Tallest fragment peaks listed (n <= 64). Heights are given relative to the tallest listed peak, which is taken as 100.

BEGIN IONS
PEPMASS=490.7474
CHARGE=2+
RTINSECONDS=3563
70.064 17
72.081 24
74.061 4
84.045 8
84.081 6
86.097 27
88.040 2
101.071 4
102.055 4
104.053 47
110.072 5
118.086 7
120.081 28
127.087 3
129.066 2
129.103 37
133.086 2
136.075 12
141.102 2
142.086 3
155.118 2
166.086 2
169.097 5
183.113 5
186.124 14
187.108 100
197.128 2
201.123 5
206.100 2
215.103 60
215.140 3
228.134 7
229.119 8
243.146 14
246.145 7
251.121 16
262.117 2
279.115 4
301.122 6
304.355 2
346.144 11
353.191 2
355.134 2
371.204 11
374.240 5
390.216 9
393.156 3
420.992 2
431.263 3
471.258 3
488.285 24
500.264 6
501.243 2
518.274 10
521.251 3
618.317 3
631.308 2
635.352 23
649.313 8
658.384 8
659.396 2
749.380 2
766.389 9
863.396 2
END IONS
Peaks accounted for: immonium V = 72.081, immonium Q-NH3 = 84.045, immonium K-NH3 = 84.081, a1 = 88.040, immonium Q = 101.071, immonium M = 104.053, y1 = 118.086, immonium F = 120.081, int GK = 186.124, a2 = 187.108, b2 = 215.103, y2-H2O = 228.134, y2-NH3 = 229.119, int GGK = 243.146, y2 = 246.145, int MF-CO = 251.121, int FGG = 262.117, int MF = 279.115, b3 = 346.144, int GGKQ = 371.204, y3 = 374.240, int FGGK = 390.216, int MFGG = 393.156, y4 = 431.263, y5-NH3 = 471.258, y5 = 488.285, y6-NH3 = 618.317, y6 = 635.352, y7 = 766.389
Rank 1: DVMFGGKQV (very strong)
Mods: none
Explained intensity: 69%
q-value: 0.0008
Taxon: Homo sapiens
Neutral mass: 979.480 Da
Order not shown by the fragments: D1-V2

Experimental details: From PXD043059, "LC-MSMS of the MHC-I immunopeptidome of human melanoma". Biological source: Homo sapiens. The sample: extract: MHC class I immunoprecipitated peptides. Enzyme field: none; sample not digested. Acquisition was done on orbitrap.